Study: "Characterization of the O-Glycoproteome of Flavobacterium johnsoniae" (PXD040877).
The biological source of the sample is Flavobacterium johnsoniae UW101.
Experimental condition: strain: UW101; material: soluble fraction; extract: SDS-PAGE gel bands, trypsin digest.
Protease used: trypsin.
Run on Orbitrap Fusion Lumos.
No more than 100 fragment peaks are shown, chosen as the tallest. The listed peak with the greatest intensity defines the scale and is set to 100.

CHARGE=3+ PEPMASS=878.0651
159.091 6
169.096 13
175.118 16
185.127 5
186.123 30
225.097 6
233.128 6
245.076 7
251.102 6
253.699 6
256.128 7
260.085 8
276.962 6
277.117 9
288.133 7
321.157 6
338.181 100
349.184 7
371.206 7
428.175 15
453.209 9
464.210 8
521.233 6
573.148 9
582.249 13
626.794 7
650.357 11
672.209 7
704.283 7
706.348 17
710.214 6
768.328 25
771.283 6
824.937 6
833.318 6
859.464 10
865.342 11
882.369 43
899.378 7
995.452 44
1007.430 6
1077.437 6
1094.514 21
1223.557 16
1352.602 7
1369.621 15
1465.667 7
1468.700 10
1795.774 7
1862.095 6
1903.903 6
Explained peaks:
159.091	imm(W)
169.096	b2-NH3
175.118	y1
186.123	b2
245.076	int(ED)
256.128	int(PAS)
260.085	int(SGD)
277.117	int(FE)
321.157	y2-NH3
338.181	y2
349.184	b3
428.175	int(PASGD)
453.209	y3
464.210	b4
521.233	b5
582.249	y4
706.348	b7
768.328	y5
865.342	y6-NH3
882.369	y6
995.452	y7
1094.514	y8
1223.557	y9
1352.602	y10
Best candidate: GKYDGGKPASGDFEEVLNWEDYR
ID confidence: almost certain
Formula: C117H166N30O40
Precursor error: -5.4 ppm
Share of listed intensity explained: 70%
Bond coverage: 15 of 22
From protein: Antitoxin component YwqK of the YwqJK toxin-antitoxin module (Fjoh_0761, A5FLX0)
Protein's organism: Flavobacterium johnsoniae
Precursor neutral mass: 2631.173 Da